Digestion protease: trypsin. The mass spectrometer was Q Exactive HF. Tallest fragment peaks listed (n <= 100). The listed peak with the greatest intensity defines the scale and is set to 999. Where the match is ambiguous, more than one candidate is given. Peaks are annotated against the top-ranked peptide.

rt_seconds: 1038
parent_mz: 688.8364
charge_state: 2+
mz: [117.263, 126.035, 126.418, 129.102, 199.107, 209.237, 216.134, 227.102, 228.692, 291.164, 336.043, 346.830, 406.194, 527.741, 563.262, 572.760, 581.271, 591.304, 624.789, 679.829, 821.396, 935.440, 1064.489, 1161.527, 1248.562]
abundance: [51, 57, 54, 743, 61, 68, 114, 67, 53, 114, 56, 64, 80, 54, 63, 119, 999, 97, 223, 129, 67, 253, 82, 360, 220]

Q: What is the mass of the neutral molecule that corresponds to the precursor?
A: M = (m/z − 1.00728) × 2 = 1375.658 Da.

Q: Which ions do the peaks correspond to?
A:
129.102 y1-18
199.107 b2-17
216.134 b2
227.102 internal PE
291.164 y3
406.194 y4
563.262 b11-18(2+)
572.760 y11-17(2+)
581.271 y11(2+)
591.304 y6
624.789 y12(2+)
679.829 precursor-18(2+)
821.396 y8
935.440 y9
1064.489 y10
1161.527 y11
1248.562 y12

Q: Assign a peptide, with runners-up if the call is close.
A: KSPENTEGKDGSK
Match probability: 99%

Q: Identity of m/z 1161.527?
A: m/z 1161.527: y11, the last 11 residues (PENTEGKDGSK), charge 1+.